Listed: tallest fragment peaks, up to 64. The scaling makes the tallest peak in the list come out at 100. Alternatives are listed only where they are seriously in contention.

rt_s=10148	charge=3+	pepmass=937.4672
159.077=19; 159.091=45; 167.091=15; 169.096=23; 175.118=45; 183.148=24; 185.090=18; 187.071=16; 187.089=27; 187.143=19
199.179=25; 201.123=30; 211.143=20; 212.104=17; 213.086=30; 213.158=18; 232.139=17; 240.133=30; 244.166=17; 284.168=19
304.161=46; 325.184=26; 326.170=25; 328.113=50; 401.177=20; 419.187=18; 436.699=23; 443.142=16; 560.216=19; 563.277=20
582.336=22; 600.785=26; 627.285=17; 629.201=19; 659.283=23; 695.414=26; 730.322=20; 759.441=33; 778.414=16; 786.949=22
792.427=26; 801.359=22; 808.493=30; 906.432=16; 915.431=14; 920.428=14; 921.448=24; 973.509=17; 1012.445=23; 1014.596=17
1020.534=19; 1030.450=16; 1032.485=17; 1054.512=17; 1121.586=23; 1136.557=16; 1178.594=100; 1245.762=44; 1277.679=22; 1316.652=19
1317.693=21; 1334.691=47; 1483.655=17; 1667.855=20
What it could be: {"[+43.0058]-AMGDAAVAAAASIGYIGVGTVEFLLDER": "weak"}
Precursor neutral mass: 2809.380 Da
Fragment matches: y1 = 175.12; y2 = 304.16; y3-H2O = 401.18; y3 = 419.19; b6 = 560.22; b7 = 659.28; b8 = 730.32; y6 = 792.43; b9 = 801.36; b12-H2O = 1012.45; y8 = 1020.53; b12 = 1030.45; y9 = 1121.59; y10 = 1178.59; y11 = 1277.68; y12-NH3 = 1317.69; y12 = 1334.69; y15 = 1667.86

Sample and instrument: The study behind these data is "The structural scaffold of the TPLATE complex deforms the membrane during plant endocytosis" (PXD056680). Sample: Arabidopsis thaliana. Digest: trypsin.